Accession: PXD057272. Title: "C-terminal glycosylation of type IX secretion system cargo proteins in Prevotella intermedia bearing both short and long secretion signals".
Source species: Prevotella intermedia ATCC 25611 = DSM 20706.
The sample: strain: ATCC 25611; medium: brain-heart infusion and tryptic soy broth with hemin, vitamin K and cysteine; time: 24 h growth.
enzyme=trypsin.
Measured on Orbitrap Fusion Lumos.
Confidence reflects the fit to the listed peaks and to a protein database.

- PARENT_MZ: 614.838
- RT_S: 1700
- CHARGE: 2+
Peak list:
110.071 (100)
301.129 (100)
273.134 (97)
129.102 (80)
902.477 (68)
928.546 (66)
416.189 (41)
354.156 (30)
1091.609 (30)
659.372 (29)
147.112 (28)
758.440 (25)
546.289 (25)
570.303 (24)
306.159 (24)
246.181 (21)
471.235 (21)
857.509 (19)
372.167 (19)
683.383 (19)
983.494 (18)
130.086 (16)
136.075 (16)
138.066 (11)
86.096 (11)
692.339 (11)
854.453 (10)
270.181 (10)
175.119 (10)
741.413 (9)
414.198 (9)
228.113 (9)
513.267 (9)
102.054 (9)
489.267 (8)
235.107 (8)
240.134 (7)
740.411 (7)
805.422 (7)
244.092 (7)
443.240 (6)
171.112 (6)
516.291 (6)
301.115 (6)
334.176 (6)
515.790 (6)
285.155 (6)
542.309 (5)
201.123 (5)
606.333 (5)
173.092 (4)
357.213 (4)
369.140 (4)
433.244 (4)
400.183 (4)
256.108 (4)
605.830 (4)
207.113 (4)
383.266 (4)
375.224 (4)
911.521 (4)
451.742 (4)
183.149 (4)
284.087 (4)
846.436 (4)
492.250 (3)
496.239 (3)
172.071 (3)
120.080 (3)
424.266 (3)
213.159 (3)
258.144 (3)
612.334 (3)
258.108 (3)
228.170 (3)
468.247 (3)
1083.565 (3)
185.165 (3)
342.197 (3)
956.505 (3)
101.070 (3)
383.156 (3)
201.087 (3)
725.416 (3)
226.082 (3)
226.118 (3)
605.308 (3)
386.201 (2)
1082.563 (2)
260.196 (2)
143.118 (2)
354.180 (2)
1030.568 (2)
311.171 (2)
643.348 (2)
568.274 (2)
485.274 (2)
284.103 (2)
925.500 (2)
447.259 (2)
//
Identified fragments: {"147.112": "y1+ +K", "246.181": "y2+ +V", "375.224": "y3+ +E", "489.267": "y4+ +N", "546.289": "y5+ +G", "659.372": "y6+ +L", "758.440": "y7+ +V", "857.509": "y8+ +V", "928.546": "y9+ +A", "1091.609": "y10+ +Y", "301.129": "b2+ +HY", "372.167": "b3+ +A", "471.235": "b4+ +V", "570.303": "b5+ +V", "683.383": "b6+ +L", "342.197": "b6++", "740.411": "b7+ +G", "854.453": "b8+ +N", "983.494": "b9+ +E", "492.250": "b9++", "1082.563": "b10+ +V", "129.102": "y1-H2O+", "130.086": "y1-NH3+", "228.170": "y2-H2O+", "357.213": "y3-H2O+", "741.413": "y7-NH3+", "911.521": "y9-NH3+", "354.156": "b3-H2O+", "273.134": "a2+", "443.240": "a4+", "542.309": "a5+", "605.830": "prec-H2O++", "143.118": "internal AV-CO", "171.112": "internal AV", "172.071": "internal GN", "185.165": "internal VL-CO", "207.113": "internal YA-CO", "213.159": "internal VL", "226.082": "internal NE-H2O", "235.107": "internal YA", "244.092": "internal NE", "270.181": "internal AVV", "285.155": "internal LGN", "301.115": "internal GNE", "334.176": "internal YAV", "383.266": "internal AVVL", "400.183": "internal GNEV", "414.198": "internal LGNE", "433.244": "internal YAVV", "86.096": "L/I immonium", "102.054": "E immonium", "110.071": "H immonium", "136.075": "Y immonium", "606.333": "prec-H2O++ M+1", "1083.565": "b10+ M+1"}
Potential peptides:
1. HYAVVLGNEVK (confidence 99%)
Intensity explained: 76%; Observed mass: 1227.661 Da; Order not fixed by the main ion series: none
Probable co-eluting peptide: AEKPISIADMR (2+), giving y1+ 175.119, b2+ 201.087, y2+ 306.159, y5+ 605.308, y6+ 692.339, y7+ 805.422, y8+ 902.477, b9+ 925.500, y9+ 1030.568